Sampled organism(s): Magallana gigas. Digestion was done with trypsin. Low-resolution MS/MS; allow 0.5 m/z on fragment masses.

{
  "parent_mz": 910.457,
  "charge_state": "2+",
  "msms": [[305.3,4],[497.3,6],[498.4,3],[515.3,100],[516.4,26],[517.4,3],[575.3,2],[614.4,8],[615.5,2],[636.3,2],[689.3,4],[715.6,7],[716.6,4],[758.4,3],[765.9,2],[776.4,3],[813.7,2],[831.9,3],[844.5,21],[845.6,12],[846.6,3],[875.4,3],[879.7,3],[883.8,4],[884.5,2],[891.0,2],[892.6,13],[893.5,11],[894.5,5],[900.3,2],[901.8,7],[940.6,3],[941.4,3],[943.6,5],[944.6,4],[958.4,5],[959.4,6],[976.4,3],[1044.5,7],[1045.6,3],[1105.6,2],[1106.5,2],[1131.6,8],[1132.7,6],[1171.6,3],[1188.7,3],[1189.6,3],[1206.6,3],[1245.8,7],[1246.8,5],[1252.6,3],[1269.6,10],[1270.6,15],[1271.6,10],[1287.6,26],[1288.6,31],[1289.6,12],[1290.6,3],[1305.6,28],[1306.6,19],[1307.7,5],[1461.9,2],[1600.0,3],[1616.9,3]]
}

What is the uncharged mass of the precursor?
Result 1818.899 Da; calc: (m/z − 1.00728) × 2.

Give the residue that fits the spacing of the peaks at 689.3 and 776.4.
That is a gap of 87.1, so it matches serine (S) (residue mass 87.0).

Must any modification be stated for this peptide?
Negative.

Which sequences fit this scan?
1. GTNSSQNSTVETVPLTGK (prob. 99%)

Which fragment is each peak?
ion	m/z
y3	305.3
y5-H2O	497.3
y5	515.3
y5 isotope	516.4
b6	575.3
y6	614.4
y6 isotope	615.5
b7	689.3
y7	715.6
y7 isotope	716.6
b8-H2O	758.4
b8	776.4
y8	844.5
y8 isotope	845.6
y9	943.6
b10-H2O	958.4
b10-NH3	959.4
b10	976.4
y10	1044.5
y10 isotope	1045.6
b11	1105.6
y11	1131.6
y11 isotope	1132.7
b12-H2O	1188.7
b12-NH3	1189.6
b12	1206.6
y12	1245.8
y12 isotope	1246.8
b13-H2O	1287.6
b13-NH3	1288.6
b13-NH3 isotope	1289.6
b13	1305.6
b13 isotope	1306.6
b16	1616.9

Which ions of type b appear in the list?
b6, b7, b8, b10, b11, b12, b13 and b16.

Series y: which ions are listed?
y3, y5, y6, y7, y8, y9, y10, y11 and y12.

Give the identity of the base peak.
m/z 515.3 is y5: the last 5 residues (PLTGK), charge 1+.

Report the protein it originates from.
Tyrosine-protein kinase receptor (A0A8W8LQA2), residues 494 to 511; it is shared, with other genes numbering 2.